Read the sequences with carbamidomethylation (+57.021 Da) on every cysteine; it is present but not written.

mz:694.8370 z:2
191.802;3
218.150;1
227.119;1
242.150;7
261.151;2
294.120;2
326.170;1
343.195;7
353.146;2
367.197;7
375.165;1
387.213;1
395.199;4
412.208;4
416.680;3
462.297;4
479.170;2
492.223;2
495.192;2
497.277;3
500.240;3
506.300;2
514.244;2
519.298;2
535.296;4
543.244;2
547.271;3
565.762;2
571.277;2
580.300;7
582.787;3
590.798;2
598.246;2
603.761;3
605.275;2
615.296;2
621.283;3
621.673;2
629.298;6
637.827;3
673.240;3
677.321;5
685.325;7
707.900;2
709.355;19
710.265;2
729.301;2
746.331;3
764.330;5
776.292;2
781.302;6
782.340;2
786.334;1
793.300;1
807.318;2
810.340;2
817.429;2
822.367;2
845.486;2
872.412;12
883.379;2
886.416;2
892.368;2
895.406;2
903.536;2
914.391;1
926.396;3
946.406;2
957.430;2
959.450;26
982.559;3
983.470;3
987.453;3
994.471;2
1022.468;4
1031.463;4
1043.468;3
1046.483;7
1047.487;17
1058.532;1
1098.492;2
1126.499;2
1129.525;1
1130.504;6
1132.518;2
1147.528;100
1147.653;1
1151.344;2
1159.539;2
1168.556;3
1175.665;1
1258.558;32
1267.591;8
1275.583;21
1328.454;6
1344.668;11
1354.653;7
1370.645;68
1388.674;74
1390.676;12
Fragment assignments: b2 (242.150) | b3-NH3 (326.170) | b3 (343.195) | y3 (367.197) | b5-NH3 (500.240) | y10-NH3²⁺ (565.762) | y5 (580.300) | y11-H2O²⁺ (629.298) | y6 (709.355) | y7 (872.412) | y8 (959.450) | b9 (1022.468) | y9 (1046.483) | y10-H2O (1129.525) | y10-NH3 (1130.504) | y10 (1147.528) | y11-NH3 (1258.558) | y11 (1275.583) | parent (1388.674)
Peptide: IQTSSYENVYGK
Reliability: high
Mods: none | Molecular formula: C61H93N15O22 | Calculated mass: 1387.6620 Da | Explained intensity: 53% | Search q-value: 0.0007

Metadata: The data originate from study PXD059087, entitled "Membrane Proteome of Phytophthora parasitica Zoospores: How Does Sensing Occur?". The biological material was derived from Phytophthora nicotianae. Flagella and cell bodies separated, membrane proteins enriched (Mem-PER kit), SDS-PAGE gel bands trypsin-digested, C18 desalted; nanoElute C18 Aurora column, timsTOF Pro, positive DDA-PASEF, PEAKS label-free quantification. The sample: material: zoospore cell body membrane fraction; time: zoospore stage; medium: V8 liquid medium, then 2% water agar for 7 days, zoospores released in water; extract: membrane-enriched (Mem-PER), SDS-PAGE gel band in-gel tryptic digest. Digestion enzyme: trypsin. The instrument in this experiment was timsTOF Pro.